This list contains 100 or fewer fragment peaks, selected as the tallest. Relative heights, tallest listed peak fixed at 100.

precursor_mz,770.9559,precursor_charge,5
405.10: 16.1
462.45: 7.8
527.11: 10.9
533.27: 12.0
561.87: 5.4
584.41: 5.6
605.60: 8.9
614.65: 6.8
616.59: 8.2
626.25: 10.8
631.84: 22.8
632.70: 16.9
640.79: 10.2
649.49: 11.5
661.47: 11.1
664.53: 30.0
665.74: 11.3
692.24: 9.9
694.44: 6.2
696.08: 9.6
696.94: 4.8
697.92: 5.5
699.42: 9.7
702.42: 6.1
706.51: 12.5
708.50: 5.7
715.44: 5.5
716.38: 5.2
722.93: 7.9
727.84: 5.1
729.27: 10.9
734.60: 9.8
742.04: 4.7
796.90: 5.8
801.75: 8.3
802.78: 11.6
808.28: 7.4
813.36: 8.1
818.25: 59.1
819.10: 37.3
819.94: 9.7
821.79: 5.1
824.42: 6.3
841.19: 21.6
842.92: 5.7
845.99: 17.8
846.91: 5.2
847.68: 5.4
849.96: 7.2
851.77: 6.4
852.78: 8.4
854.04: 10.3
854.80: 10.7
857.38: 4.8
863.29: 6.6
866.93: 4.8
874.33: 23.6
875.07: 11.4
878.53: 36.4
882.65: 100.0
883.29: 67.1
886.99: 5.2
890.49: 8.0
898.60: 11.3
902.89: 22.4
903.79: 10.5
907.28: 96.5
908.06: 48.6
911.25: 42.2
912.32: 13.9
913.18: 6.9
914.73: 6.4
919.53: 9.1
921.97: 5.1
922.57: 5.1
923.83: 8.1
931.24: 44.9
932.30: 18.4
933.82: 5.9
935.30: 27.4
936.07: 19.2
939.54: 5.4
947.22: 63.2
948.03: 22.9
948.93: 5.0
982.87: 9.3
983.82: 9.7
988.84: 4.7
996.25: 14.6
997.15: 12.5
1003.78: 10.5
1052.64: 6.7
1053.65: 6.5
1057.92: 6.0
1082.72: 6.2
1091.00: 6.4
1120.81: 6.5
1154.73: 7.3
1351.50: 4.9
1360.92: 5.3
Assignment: unassigned

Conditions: Sample species: Homo sapiens. Sample conditions: material: cancer cells. Proteins were proteolysed with trypsin. Fragmentation: CID; instrument: LTQ Orbitrap Velos. Fragment masses are of low resolution, good to about 0.5 m/z.